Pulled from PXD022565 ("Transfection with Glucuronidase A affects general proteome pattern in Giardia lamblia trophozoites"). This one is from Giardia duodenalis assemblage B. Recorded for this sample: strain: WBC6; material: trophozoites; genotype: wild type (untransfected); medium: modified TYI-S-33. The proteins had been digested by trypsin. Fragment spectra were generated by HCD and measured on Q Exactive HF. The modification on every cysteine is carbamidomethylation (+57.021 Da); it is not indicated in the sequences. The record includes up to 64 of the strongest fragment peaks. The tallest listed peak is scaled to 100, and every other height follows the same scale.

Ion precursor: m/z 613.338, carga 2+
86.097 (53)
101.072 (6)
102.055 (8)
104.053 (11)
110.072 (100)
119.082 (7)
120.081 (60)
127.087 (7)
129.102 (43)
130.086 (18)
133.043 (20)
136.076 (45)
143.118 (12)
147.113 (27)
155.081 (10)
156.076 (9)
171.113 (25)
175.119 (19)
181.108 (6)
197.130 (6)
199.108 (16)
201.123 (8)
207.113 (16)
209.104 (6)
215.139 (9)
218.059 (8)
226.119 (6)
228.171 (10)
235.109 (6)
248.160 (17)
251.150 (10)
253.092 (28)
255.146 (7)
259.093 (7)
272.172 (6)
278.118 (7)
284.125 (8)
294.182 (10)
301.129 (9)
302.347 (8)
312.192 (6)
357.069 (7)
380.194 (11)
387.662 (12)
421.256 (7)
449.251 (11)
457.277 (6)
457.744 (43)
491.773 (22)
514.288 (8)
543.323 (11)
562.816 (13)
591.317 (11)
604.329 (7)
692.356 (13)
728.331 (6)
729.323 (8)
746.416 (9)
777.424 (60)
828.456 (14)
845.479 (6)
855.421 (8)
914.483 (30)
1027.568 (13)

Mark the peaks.
86.097 -> imm(L/I); 110.072 -> imm(H); 136.076 -> imm(Y); 171.113 -> a2; 175.119 -> y1; 199.108 -> b2; 201.123 -> int LS; 207.113 -> int YA-CO; 235.109 -> int YA; 251.150 -> int LH; 255.146 -> y2-NH3; 272.172 -> y2; 294.182 -> b3-H2O; 301.129 -> int HY; 312.192 -> b3; 421.256 -> a4; 449.251 -> b4; 457.744 -> y8^2+; 514.288 -> y9^2+; 543.323 -> y5; 562.816 -> y10^2+; 604.329 -> prec-H2O^2+; 777.424 -> y7; 914.483 -> y8; 1027.568 -> y9

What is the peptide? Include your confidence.
TPLHYAALSPR, confident, 99%

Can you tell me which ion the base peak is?
You are looking at imm(H) at m/z 110.072, which corresponds to the immonium ion of histidine.